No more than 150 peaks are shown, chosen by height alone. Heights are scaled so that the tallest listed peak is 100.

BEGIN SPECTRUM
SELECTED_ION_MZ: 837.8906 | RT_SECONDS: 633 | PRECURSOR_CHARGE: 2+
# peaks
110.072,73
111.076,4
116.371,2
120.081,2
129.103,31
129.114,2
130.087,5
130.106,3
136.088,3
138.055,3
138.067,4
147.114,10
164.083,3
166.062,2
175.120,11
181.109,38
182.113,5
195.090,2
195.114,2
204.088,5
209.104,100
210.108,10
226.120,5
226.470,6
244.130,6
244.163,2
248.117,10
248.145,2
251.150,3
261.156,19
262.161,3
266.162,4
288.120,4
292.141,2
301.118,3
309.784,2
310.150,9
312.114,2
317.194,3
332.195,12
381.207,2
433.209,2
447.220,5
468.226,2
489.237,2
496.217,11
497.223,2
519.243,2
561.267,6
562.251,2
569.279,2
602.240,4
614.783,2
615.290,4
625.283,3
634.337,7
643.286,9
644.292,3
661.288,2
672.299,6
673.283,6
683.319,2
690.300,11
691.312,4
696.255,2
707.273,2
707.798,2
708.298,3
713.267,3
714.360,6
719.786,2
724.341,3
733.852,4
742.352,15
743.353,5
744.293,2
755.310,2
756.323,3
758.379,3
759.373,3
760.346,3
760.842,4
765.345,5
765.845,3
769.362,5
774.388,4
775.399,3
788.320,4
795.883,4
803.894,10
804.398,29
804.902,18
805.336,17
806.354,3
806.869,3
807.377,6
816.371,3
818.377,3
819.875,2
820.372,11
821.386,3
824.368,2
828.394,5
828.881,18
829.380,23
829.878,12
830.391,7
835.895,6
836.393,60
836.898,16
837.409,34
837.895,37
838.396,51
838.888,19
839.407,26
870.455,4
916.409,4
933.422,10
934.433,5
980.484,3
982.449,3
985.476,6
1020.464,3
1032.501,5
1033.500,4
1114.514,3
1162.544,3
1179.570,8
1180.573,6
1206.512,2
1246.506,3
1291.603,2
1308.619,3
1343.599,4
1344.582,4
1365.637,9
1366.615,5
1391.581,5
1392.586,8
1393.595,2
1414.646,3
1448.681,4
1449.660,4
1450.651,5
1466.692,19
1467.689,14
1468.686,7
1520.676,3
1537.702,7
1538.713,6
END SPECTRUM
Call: HATGEFVKDENDANK [firm]
Mods: none; Theoretical neutral mass: 1673.7645 Da; Error: +1.3 ppm; Share of listed intensity explained: 63%; Cleavages seen: 14 of 14; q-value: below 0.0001; Order taken from the database: none
Fragment matches: 209.104: b2; 110.072: imm(H); 838.396: p(2+) 13C; 181.109: a2; 837.895: p(2+); 129.103: y1-H2O; 829.380: p-NH3(2+); 1466.692: y13; 261.156: y2; 828.881: p-H2O(2+); 805.336: y7; 742.352: b7; 1467.689: y13 13C; 829.878: p-NH3(2+) 13C; 332.195: y3; 690.300: y6; 496.217: b5; 933.422: y8; 147.114: y1; 210.108: b2 13C; 643.286: b6; 310.150: b3; 1365.637: y12; 1179.570: y10; 1537.702: y14; 1468.686: y13 13C2; 561.267: y5; 1180.573: y10 13C; 672.299: b12(2+); 1538.713: y14 13C; 714.360: a7; 673.283: y6-NH3; 985.476: b9; 244.130: y2-NH3; 1032.501: y9; 743.353: b7 13C; 934.433: y8 13C; 182.113: a2 13C; 769.362: y14(2+); 130.087: y1-NH3; 447.220: y4; 111.076: imm(H) 13C; 1343.599: b12; 733.852: y13(2+); 1449.660: y13-NH3; 788.320: y7-NH3; 615.290: a6; 916.409: y8-NH3; 870.455: b8; 1448.681: y13-H2O; 1033.500: y9 13C; 288.120: int. TGE; 760.842: y14-NH3(2+); 760.346: y14-H2O(2+); 1308.619: y11; 1414.646: b13; 262.161: y2 13C; 756.323: b14-NH3(2+); 625.283: b6-H2O; 1162.544: y10-NH3; 1520.676: y14-NH3; 301.118: int. NDA; 644.292: b6 13C; 1114.514: b10; 130.106: y1-H2O 13C; 724.341: b7-H2O; 614.783: b11(2+); 1291.603: y11-NH3; 292.141: b3-H2O; 683.319: y12(2+); 120.081: imm(F); 497.223: b5 13C; 433.209: int. GEFV

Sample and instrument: Proteins were digested with trypsin. MS/MS fragmentation: HCD.